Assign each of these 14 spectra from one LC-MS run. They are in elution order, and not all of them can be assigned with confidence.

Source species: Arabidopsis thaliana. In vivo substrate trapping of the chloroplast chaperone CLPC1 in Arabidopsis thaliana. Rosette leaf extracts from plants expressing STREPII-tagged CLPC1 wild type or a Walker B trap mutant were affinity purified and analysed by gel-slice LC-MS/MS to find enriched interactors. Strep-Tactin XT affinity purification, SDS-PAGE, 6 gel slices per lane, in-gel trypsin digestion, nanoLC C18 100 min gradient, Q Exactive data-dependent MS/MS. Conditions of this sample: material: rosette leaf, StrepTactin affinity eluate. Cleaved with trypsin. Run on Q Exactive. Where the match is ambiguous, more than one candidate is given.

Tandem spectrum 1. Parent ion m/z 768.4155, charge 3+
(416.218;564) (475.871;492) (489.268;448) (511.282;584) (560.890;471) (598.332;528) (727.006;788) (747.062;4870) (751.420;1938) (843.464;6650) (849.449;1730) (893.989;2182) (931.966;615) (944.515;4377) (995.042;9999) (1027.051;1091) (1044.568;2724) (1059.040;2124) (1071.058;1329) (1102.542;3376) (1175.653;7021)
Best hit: TNVTTTPSPTKPTKPETFISR 0.90
Bond coverage: 9 of 20 | Termini: one end was not made by the enzyme | Residues whose order the peaks leave open: T1-N2, P7-S8, P9-K11, P12-T13, P15-R21
Annotated peaks: b4 = 416.218, y8^2 = 489.268, y13^2 = 751.420, y15^2 = 843.464, y7 = 849.449, y16^2 = 893.989, y17^2 = 944.515, y18^2 = 995.042, y19^2 = 1044.568, y10 = 1175.653

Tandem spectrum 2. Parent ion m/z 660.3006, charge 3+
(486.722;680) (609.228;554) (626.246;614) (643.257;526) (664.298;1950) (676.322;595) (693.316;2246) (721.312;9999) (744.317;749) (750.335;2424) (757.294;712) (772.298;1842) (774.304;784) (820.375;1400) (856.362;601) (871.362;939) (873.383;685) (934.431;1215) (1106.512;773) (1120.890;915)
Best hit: MVGENNEVTANVGGGS(+27.99)SSNK 0.15; alternatively MVGENNEVTANVGGGSS(+27.99)SNK 0.15; alternatively MVGENNEVTANVGGGSSS(+27.99)NK 0.15
The fragments leave the site open.
Annotated peaks (top candidate): y7 = 664.298, y8 = 721.312, b7-NH3 = 757.294, b7 = 774.304, y9 = 820.375, b8-NH3 = 856.362, b8 = 873.383, y10 = 934.431, y12 = 1106.512

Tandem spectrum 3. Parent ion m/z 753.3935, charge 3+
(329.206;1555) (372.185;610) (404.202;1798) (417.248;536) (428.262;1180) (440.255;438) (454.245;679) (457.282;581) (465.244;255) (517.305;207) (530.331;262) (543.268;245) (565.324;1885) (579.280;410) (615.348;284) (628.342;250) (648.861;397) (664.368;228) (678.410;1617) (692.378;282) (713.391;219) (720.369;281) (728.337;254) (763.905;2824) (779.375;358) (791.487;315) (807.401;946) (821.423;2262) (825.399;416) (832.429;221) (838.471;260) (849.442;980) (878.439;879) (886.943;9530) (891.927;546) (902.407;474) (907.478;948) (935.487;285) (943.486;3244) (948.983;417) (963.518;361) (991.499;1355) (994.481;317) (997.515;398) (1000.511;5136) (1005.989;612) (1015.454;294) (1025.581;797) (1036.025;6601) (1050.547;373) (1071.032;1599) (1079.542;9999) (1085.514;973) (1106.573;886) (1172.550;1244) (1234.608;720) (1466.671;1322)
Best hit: VSANIMDTERDSFILHVPGR with an M+1 precursor 0.90
Bond coverage: 14 of 19 | Residues whose order the peaks leave open: R10-D11, S12-F13, V17-R20
Annotated peaks: b4 = 372.185, y4 = 428.262, y5 = 565.324, y11^2 = 648.861, y6 = 678.410, y12^2 = 713.391, y13^2 = 763.905, y7 = 791.487, y14^2 = 821.423, y15-NH3^2 = 878.439, y15^2 = 886.943, y16^2 = 943.486, y17-H2O^2 = 991.499, y17^2 = 1000.511, y9 = 1025.581, y18^2 = 1036.025, y19-NH3^2 = 1071.032, y19^2 = 1079.542, b13 = 1466.671

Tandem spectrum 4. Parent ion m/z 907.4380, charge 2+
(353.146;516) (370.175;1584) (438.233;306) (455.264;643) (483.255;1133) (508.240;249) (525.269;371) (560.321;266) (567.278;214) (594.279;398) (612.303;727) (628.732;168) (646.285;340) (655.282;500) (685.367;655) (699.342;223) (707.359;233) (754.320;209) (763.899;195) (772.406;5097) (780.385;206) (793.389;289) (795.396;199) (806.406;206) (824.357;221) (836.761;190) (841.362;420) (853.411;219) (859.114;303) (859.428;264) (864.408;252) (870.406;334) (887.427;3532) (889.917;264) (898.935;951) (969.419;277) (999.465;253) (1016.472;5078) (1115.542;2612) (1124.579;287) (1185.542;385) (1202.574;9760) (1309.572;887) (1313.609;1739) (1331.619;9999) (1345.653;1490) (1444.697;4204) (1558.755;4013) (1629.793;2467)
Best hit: SPANLESVEN(+0.98)SSFYLR 0.99
Bond coverage: 10 of 15 | Residues whose order the peaks leave open: S1-P2, S12-R16
Annotated peaks: b4-NH3 = 353.146, b4 = 370.175, a5 = 455.264, b5 = 483.255, int PANLE = 525.269, b6-H2O = 594.279, b6 = 612.303, y5 = 685.367, b7 = 699.342, y6 = 772.406, b8-H2O = 780.385, y14-H2O^2 = 806.406, y7-NH3 = 870.406, y7 = 887.427, prec-NH3^2 = 898.935, y8-NH3 = 999.465, y8 = 1016.472, y9 = 1115.542, y10-NH3 = 1185.542, y10 = 1202.574, y11-H2O = 1313.609, y11 = 1331.619, y12 = 1444.697, y13 = 1558.755, y14 = 1629.793

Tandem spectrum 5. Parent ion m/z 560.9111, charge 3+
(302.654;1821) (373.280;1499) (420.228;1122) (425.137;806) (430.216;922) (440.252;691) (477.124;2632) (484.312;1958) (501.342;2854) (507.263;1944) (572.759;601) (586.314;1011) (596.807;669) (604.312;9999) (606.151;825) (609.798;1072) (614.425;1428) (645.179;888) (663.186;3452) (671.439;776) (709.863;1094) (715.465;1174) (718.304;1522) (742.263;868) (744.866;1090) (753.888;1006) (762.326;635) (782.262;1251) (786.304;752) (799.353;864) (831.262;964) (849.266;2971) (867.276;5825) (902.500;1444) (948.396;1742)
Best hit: SYSDEGFGPIPSSWK with an aluminium ion in place of three protons (+23.958 Da); the site is not settled 0.90
Annotated peaks: y5^2 = 302.654, y3 = 420.228, b4 = 477.124, y4 = 507.263, y5 = 604.312, b5 = 606.151, b6-H2O = 645.179, b6 = 663.186, b8-H2O = 849.266, b8 = 867.276

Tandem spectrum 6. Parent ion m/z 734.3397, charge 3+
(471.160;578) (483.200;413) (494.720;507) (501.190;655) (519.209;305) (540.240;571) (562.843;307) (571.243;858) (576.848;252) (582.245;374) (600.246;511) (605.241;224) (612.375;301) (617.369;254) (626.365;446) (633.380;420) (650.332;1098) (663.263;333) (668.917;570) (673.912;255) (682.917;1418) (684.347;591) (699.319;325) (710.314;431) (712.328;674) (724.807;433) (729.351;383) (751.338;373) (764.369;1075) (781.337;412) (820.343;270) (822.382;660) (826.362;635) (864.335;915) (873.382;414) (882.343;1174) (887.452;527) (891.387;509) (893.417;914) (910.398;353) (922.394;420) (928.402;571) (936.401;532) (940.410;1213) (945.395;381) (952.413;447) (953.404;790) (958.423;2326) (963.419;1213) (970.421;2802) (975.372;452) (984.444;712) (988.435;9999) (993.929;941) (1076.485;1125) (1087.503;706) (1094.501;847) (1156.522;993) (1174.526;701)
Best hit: unidentified

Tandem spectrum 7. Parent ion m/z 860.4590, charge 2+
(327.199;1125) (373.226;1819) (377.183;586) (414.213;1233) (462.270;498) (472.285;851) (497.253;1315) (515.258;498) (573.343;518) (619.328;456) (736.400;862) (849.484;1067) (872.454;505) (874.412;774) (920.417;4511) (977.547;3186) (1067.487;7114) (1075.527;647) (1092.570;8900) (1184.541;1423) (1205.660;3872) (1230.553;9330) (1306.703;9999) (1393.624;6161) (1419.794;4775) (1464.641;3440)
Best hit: NWITIN(+0.98)QLYTVPTR 0.99
Bond coverage: 10 of 13 | Residues whose order the peaks leave open: N1-W2, P12-R14
Annotated peaks: y3 = 373.226, b3 = 414.213, y4 = 472.285, b4-H2O = 497.253, b4 = 515.258, y5 = 573.343, y6 = 736.400, y7 = 849.484, y8 = 977.547, y9-NH3 = 1075.527, y9 = 1092.570, y10 = 1205.660, y11 = 1306.703, y12 = 1419.794

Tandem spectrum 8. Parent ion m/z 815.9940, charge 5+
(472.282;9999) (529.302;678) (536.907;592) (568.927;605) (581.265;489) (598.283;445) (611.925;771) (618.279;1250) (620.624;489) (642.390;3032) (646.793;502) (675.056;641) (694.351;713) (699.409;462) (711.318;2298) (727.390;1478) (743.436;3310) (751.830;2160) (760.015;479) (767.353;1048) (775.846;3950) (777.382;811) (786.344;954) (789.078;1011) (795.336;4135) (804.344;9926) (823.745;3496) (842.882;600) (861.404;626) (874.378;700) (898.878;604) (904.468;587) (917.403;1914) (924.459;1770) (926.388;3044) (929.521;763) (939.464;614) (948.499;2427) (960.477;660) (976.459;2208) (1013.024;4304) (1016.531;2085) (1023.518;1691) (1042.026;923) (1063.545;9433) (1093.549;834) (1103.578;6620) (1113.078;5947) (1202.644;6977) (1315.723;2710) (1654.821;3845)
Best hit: GKEMSK(+57.02)AESETGEEGPM(+15.99)VTESDIQHIVSSWTGIPVEK 0.15; alternatively GK(+57.02)EMSKAESETGEEGPM(+15.99)VTESDIQHIVSSWTGIPVEK 0.15; alternatively GKEMSKAESE(+57.02)TGEEGPM(+15.99)VTESDIQHIVSSWTGIPVEK 0.10; alternatively GKE(+57.02)MSKAESETGEEGPM(+15.99)VTESDIQHIVSSWTGIPVEK 0.05
The fragments leave the site open.
Annotated peaks (top candidate): y4 = 472.282, b16^3 = 568.927, b11^2 = 618.279, y6 = 642.390, b12^2 = 646.793, b13^2 = 711.318, y7 = 743.436, b14^2 = 775.846, b15-H2O^2 = 795.336, b15^2 = 804.344, y22^3 = 823.745, b17-H2O^2 = 917.403, b17^2 = 926.388, y8 = 929.521, y17^2 = 948.499, y18^2 = 1013.024, y9 = 1016.531, y19^2 = 1063.545, y10 = 1103.578, y20^2 = 1113.078, y11 = 1202.644, y12 = 1315.723

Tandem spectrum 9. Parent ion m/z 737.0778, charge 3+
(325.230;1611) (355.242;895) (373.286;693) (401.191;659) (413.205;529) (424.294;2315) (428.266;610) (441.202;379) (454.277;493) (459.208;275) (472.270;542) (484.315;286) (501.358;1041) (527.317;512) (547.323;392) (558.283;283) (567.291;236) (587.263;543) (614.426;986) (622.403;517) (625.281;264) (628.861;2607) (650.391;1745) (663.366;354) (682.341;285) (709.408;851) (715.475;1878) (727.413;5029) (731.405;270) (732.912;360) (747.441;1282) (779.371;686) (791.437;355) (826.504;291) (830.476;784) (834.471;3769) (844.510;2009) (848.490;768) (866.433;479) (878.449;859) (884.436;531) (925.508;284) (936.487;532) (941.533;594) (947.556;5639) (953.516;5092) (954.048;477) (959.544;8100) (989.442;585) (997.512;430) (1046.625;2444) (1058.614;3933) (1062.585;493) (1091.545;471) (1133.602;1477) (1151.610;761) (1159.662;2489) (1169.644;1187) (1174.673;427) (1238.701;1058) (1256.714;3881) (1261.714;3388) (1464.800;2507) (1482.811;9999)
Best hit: (+27.99)-FQPVKVPEPTVDETIQILK 0.80
Annotated peaks: y3 = 373.286, int PTVD = 413.205, int PVKV = 424.294, int DETI = 459.208, y4-NH3 = 484.315, y5 = 614.426, y11^2 = 628.861, int PVKVPE = 650.391, b6-H2O = 709.408, y6 = 715.475, b6 = 727.413, prec-NH3^3 = 731.405, y14^2 = 791.437, y7-H2O = 826.504, y7 = 844.510, b8-NH3 = 936.487, y8-H2O = 941.533, b8 = 953.516, y8 = 959.544, y9 = 1058.614, b10-H2O = 1133.602, b10 = 1151.610, y10 = 1159.662, y11-H2O = 1238.701, y11 = 1256.714, y13-H2O = 1464.800, y13 = 1482.811

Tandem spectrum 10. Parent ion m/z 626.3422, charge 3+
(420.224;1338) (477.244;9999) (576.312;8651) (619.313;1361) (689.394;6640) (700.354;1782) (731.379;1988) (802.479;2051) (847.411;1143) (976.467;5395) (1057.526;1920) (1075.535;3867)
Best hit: (+27.99)-LSFKDIDEVILVGGSTR 0.60; alternatively LS(+27.99)FKDIDEVILVGGSTR 0.25
The fragments leave the site open.
Annotated peaks (top candidate): y4 = 420.224, y5 = 477.244, y6 = 576.312, b5 = 619.313, y7 = 689.394, y8 = 802.479, b7 = 847.411, b8 = 976.467, b9-H2O = 1057.526, b9 = 1075.535

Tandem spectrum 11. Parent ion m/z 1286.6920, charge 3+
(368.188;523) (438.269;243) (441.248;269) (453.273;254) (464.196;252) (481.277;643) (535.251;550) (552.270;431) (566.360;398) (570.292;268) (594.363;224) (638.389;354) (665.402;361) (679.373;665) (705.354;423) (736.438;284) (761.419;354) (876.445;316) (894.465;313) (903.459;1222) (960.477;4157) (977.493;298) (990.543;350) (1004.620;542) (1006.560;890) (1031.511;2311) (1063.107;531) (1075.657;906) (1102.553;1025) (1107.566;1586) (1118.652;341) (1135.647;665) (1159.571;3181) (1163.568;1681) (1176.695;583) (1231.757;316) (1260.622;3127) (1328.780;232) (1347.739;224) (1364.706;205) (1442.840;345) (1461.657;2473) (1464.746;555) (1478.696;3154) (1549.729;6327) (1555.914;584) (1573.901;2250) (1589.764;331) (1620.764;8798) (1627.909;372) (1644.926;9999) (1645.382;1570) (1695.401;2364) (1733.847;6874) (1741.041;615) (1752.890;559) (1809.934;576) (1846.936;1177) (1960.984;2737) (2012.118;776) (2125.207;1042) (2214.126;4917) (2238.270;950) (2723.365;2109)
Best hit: GPNSITPNILKPDLIAPGVNILAAW(+31.99)TGAAGPTGLASDSR 0.90
Bond coverage: 21 of 38 | Residues whose order the peaks leave open: G1-I5, P7-I9, L10-K11, P12-D13, P17-V19, P31-T32, G33-L34, A35-R39
Annotated peaks: int PNIL = 438.269, int PGVNI = 481.277, y5 = 535.251, b6-H2O = 552.270, b6 = 570.292, int PGVNIL = 594.363, y7 = 705.354, b9 = 894.465, y9 = 903.459, y10 = 960.477, b10-NH3 = 990.543, b20^2 = 1006.560, y11 = 1031.511, b21^2 = 1063.107, y12 = 1102.553, y23^2 = 1107.566, b11 = 1135.647, y13 = 1159.571, y14 = 1260.622, b13 = 1347.739, y15-NH3 = 1461.657, y15 = 1478.696, y16 = 1549.729, b15 = 1573.901, y17 = 1620.764, b16-NH3 = 1627.909, b16 = 1644.926, y34^2 = 1695.401, y18 = 1733.847, y19 = 1846.936, y20 = 1960.984, b20 = 2012.118, b21 = 2125.207, y23 = 2214.126, b22 = 2238.270

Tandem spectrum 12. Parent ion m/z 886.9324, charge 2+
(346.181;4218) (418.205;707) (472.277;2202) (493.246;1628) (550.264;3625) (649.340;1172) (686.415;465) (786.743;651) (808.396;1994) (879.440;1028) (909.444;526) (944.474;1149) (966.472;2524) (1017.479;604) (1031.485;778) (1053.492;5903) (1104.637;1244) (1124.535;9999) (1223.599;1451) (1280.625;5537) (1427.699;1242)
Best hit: (+27.99)-GFIFGVASSAYQVEGGR 0.90
Bond coverage: 9 of 16 | Residues whose order the peaks leave open: G1-I3, Y11-V13, E14-R17
Annotated peaks: b3 = 346.181, y4 = 418.205, b4 = 493.246, b5 = 550.264, b6 = 649.340, y7 = 808.396, y8 = 879.440, y9 = 966.472, y10 = 1053.492, y11 = 1124.535, y12 = 1223.599, y13 = 1280.625, y14 = 1427.699

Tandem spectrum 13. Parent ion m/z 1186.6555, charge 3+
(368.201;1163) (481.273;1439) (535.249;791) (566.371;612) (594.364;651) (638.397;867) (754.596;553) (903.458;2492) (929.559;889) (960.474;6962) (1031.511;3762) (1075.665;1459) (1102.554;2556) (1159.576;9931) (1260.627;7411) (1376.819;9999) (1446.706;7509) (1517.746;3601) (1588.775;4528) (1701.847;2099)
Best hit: SITPNILKPDLIAPGVNILAAWTGAAGPTGLASDSR 0.90
Bond coverage: 12 of 35 | Termini: one end was not made by the enzyme | Residues whose order the peaks leave open: S1-A13, P14-I18, P28-L31, A32-R36
Annotated peaks: y5 = 535.249, int PNILK = 566.371, int PGVNIL = 594.364, y9 = 903.458, y10 = 960.474, y11 = 1031.511, y12 = 1102.554, y13 = 1159.576, y14 = 1260.627, b13 = 1376.819, y15 = 1446.706, y16 = 1517.746, y17 = 1588.775, y18 = 1701.847

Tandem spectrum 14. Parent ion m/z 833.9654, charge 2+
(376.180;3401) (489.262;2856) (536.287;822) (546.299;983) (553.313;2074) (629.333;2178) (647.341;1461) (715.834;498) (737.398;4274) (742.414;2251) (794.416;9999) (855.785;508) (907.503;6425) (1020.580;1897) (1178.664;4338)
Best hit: (+27.99)-ISFLGTLIGPSPPSPR 0.80; alternatively IS(+27.99)FLGTLIGPSPPSPR 0.10
The fragments leave the site open.
Annotated peaks (top candidate): b3 = 376.180, b4 = 489.262, y5-NH3 = 536.287, b5 = 546.299, y5 = 553.313, b6-H2O = 629.333, b6 = 647.341, y7 = 737.398, b7-H2O = 742.414, y8 = 794.416, y9 = 907.503, y10 = 1020.580, y12 = 1178.664